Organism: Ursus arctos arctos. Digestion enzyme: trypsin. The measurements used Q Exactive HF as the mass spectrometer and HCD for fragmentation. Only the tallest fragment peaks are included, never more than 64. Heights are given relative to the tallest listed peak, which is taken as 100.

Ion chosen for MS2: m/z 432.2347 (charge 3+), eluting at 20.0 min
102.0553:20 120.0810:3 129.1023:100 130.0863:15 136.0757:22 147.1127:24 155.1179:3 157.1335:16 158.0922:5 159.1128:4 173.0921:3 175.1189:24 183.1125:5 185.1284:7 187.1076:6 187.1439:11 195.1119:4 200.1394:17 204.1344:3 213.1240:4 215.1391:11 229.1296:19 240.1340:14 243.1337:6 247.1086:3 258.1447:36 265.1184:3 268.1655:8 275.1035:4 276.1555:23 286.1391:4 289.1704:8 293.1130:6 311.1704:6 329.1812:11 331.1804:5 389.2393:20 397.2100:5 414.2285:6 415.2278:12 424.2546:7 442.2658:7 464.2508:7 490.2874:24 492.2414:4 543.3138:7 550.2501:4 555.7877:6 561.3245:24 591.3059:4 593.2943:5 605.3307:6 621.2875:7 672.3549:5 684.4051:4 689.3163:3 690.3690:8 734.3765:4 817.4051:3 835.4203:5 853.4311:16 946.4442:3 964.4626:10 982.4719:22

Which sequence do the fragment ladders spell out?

A precursor at m/z 432.2347 with charge 3+ means a neutral mass of 1293.682 Da.

With water plus a proton (19.018) as the starting point, the y ladder from the C-terminus reads:
y1 147.1127: +128.0949 = K
y2 276.1555: +129.0428 = E
y3 389.2393: +113.0838 = L/I
y4 490.2874: +101.0481 = T
y5 561.3245: +71.0371 = A
y6 690.3690: +129.0445 = E
y7 853.4311: +163.0621 = Y
y8 982.4719: +129.0408 = E
Mass difference, last y ion to MH+: 312.22 = tentatively R + R

With a proton (1.007) as the starting point, the b ladder from the N-terminus reads:
b2 185.1284: +184.1211 = a gap, perhaps A + L/I
b4 442.2658: +257.1374 = a gap, perhaps E + K, or R + T
b5 605.3307: +163.0649 = Y
b6 734.3765: +129.0458 = E

Joining the ladders at b 185.1284 and y 982.4719: 128.10 = K

These steps get as far as (184.1211 Da)KEYEATLEK, leaving the gaps open. L stands for leucine or isoleucine, which have the same mass.

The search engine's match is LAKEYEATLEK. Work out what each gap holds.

184.1211 = LA (calculated 184.121)
The peptide's calculated mass is 1293.682 Da.

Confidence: 99%
Ions assigned: 129.1023 y1-H2O+ | 258.1447 y2-H2O+ | 561.3245 y5+ | 490.2874 y4+ | 147.1127 y1+ | 276.1555 y2+ | 982.4719 y8+ | 136.0757 imm Y | 102.0553 imm E | 389.2393 y3+ | 200.1394 int AK | 157.1335 a2+ | 853.4311 y7+ | 130.0863 y1-NH3+ | 329.1812 int AKE | 187.1439 int TL-CO | 215.1391 int TL | 964.4626 y8-H2O+ | 690.3690 y6+ | 185.1284 b2+ | 442.2658 b4+ | 424.2546 b4-H2O+ | 543.3138 y5-H2O+ | 555.7877 y9++ | 605.3307 b5+ | 293.1130 int EY | 243.1337 int LE | 311.1704 int AKE-H2O | 672.3549 y6-H2O+ | 835.4203 y7-H2O+ | 591.3059 y10++ | 213.1240 b4-NH3++ | 550.2501 int KEYE | 734.3765 b6+ | 275.1035 int EY-H2O | 173.0921 int AT | 265.1184 int EY-CO